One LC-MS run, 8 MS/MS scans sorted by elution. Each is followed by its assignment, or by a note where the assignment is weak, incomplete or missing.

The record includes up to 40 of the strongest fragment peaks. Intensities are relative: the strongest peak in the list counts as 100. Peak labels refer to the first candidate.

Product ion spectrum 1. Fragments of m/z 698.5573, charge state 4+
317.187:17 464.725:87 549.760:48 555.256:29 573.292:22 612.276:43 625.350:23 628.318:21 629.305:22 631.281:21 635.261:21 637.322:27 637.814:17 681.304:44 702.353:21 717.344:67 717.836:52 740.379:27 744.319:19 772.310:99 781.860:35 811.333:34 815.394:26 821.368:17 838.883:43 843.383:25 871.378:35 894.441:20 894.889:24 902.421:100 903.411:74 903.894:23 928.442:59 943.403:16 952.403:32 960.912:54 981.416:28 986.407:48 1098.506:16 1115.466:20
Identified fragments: [(635.261, "y5+"), (902.421, "y8+"), (573.292, "y10++"), (637.322, "y11++"), (717.344, "y12++"), (781.860, "y13++"), (838.883, "y14++"), (903.411, "y15++"), (960.912, "y16++"), (555.256, "b5+"), (612.276, "b6+"), (772.310, "b7+"), (871.378, "b8+"), (986.407, "b9+"), (628.318, "y11-H2O++"), (894.889, "y15-NH3++"), (952.403, "y16-NH3++"), (744.319, "a7+"), (843.383, "a8+")]
Best hit: RPDGEGC(cam)VDENEC(cam)QTK(me)PGIC(cam)ENGR, probability 85%
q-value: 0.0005
Protein's organism: Homo sapiens
Order taken from the database: R1-E5, T15-K16, P17-I19, C20-R24

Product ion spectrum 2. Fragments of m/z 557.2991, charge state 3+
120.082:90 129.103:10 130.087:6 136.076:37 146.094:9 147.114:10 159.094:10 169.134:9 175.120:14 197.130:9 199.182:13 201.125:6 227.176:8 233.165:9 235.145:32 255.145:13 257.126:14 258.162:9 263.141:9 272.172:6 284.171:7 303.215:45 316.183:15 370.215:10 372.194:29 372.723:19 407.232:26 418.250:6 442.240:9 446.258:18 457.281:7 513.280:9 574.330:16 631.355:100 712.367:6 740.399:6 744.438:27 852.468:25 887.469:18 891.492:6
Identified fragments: [(147.114, "y1+"), (284.171, "y2+"), (442.240, "y4+"), (513.280, "y5+"), (740.399, "y7+"), (887.469, "y8+"), (257.126, "b2+"), (370.215, "b3+"), (712.367, "b6+"), (129.103, "y1-H2O+"), (130.087, "y1-NH3+"), (120.082, "imm F")]
Best hit: (cam)-AQIINDAFNLASAHK, probability 70%

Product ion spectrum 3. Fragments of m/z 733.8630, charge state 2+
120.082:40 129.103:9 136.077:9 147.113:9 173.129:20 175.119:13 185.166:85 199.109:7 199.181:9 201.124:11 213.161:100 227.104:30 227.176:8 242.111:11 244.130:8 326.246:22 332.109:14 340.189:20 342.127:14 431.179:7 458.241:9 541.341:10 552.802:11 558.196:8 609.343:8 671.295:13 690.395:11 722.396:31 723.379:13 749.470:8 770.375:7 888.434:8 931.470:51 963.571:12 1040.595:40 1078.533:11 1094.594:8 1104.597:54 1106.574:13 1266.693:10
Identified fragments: [(175.119, "y1+"), (458.241, "y4+"), (931.470, "y8+"), (1078.533, "y9+"), (242.111, "b2+"), (120.082, "imm F"), (136.077, "imm Y")]
Best hit: (cam)-SPFFPNVYPGER, probability 35%

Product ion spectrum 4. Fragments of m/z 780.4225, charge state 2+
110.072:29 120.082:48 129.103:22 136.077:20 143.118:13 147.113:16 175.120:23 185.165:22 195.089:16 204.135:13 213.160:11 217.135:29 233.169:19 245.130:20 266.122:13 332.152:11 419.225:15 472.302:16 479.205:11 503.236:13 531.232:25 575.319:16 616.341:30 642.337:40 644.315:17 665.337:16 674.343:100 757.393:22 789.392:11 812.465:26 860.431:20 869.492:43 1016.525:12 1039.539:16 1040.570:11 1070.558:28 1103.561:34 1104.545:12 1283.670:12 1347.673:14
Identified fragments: [(175.120, "y1+"), (616.341, "y6+"), (812.465, "y8+"), (869.492, "y9+"), (1016.525, "y10+"), (1103.561, "y11+"), (1347.673, "y13+"), (674.343, "y13++"), (213.160, "b2+"), (665.337, "y13-H2O++"), (185.165, "a2+"), (217.135, "PF-CO internal"), (245.130, "PF internal"), (120.082, "imm F")]
Best hit: VLPFSM(ox)GPVGSPLSR, probability 99%
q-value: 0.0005
Protein's organism: Homo sapiens
Order taken from the database: V1-L2, P3-F4, P8-V9, G10-S14

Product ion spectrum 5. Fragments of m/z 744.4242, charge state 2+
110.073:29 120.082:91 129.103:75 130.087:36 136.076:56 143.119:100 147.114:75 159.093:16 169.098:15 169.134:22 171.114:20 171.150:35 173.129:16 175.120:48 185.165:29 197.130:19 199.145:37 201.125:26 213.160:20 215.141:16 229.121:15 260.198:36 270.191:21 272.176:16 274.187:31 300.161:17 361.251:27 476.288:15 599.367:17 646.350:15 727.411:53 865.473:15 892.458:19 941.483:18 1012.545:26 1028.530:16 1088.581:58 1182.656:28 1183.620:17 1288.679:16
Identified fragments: [(147.114, "y1+"), (260.198, "y2+"), (361.251, "y3+"), (865.473, "y8+"), (1012.545, "y9+"), (1182.656, "y11+"), (476.288, "b4+"), (941.483, "b8+"), (1028.530, "b9+"), (129.103, "y1-H2O+"), (130.087, "y1-NH3+"), (120.082, "imm F"), (136.076, "imm Y")]
Best hit: YK(me)GIFNGFSVTLK, probability 85%
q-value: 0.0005
Protein's organism: Homo sapiens
Order taken from the database: Y1-K2, G3-I4, N6-F8

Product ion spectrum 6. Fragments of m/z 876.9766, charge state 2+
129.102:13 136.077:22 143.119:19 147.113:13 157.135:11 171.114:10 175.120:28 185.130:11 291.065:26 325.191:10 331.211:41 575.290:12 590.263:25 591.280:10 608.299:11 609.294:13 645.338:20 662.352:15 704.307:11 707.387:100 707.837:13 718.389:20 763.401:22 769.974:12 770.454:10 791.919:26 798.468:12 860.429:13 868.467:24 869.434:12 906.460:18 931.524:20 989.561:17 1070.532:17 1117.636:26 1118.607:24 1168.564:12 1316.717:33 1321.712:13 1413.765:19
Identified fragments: [(175.120, "y1+"), (331.211, "y3+"), (931.524, "y8+"), (1117.636, "y10+"), (1321.712, "y12+"), (718.389, "y13++"), (791.919, "y14++"), (171.114, "b2+"), (143.119, "a2+"), (868.467, "parent-NH3++")]
Best hit: GIFNGFSVTLK(me)EDGVR, probability 35%

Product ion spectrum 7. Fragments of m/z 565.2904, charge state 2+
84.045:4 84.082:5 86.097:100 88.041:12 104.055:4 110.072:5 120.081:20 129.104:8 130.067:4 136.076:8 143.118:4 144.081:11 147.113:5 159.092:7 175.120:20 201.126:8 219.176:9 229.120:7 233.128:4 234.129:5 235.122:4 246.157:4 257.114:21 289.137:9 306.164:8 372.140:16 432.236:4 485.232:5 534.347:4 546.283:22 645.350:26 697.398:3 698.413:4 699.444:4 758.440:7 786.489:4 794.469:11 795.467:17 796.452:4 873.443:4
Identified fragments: [(175.120, "y1+"), (246.157, "y2+"), (432.236, "y3+"), (546.283, "y4+"), (645.350, "y5+"), (758.440, "y6+"), (873.443, "y7+"), (257.114, "b2+"), (372.140, "b3+"), (485.232, "b4+"), (229.120, "a2+"), (86.097, "imm L/I"), (88.041, "imm D"), (159.092, "imm W")]
Best hit: (fo)-LDDLVNWAR, probability 85%
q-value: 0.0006
Protein's organism: Homo sapiens
Order taken from the database: L1-D2

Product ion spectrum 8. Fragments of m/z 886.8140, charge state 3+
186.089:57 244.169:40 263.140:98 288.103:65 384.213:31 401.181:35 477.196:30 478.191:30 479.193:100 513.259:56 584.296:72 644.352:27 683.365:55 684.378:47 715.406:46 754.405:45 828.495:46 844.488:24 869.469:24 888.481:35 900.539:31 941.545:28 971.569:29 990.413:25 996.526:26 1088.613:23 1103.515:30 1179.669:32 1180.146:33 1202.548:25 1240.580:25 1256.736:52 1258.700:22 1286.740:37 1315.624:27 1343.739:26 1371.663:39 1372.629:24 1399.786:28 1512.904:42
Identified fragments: [(244.169, "y2+"), (644.352, "y6+"), (715.406, "y7+"), (828.495, "y8+"), (1256.736, "y12+"), (1343.739, "y13+"), (1179.669, "y22++"), (186.089, "b2+"), (990.413, "b9+"), (1103.515, "b10+"), (1202.548, "b11+")]
Best hit: NADPAELEQIVLSPAFILAAESLPK plus a sodium ion in place of a proton (+21.982 Da), site not determined, probability 40%

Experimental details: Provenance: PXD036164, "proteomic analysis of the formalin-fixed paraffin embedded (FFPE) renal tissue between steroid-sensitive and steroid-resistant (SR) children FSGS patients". Species: Homo sapiens. FFPE sections deparaffinized (xylene, ethanol series), lysed/reduced/alkylated at 99°C, trypsin digested, C18 desalted; EASY-nLC 1200 C18 75 min gradient on Q Exactive HF-X, DDA, HCD. Conditions of this sample: material: kidney biopsy, formalin-fixed paraffin-embedded; clinical group: focal segmental glomerulosclerosis (children). For digestion, trypsin was used. The fragmentation method was HCD.